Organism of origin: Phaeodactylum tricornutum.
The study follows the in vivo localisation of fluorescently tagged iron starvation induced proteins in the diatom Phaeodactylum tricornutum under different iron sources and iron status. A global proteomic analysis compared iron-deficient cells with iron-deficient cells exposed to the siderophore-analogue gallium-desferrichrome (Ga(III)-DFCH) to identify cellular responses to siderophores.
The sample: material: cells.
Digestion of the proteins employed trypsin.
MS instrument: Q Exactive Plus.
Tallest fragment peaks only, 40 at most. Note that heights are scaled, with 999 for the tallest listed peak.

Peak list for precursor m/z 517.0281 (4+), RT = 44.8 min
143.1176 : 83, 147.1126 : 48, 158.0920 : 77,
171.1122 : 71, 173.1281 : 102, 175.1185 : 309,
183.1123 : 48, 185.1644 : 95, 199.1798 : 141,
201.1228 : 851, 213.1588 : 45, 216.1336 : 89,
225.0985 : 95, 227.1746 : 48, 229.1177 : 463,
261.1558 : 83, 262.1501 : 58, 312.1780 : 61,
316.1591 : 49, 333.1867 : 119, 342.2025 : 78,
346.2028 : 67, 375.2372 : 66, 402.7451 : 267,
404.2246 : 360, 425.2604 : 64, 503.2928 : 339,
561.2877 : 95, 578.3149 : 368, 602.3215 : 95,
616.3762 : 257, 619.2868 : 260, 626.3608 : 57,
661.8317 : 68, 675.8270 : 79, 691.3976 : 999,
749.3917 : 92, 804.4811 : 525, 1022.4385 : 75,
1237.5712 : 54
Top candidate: SKGGGEKTETFDIVLVATGR (90%)
Modifications: none
Calculated mass: 2064.0851 Da
Error: -0.9 ppm
Source protein: Dihydrolipoyl dehydrogenase (DLDH, B7FVM3)
Position in protein: 288-307
Taxon: Phaeodactylum tricornutum
Neutral mass: 2064.083 Da
Peak identities: 158.09 (y1-17), 175.12 (y1), 216.13 (b2), 316.16 (y3-17), 333.19 (y3), 404.22 (y4), 503.29 (y5), 616.38 (y6), 619.29 (b12(2+)), 675.83 (b13(2+)), 1237.57 (b12)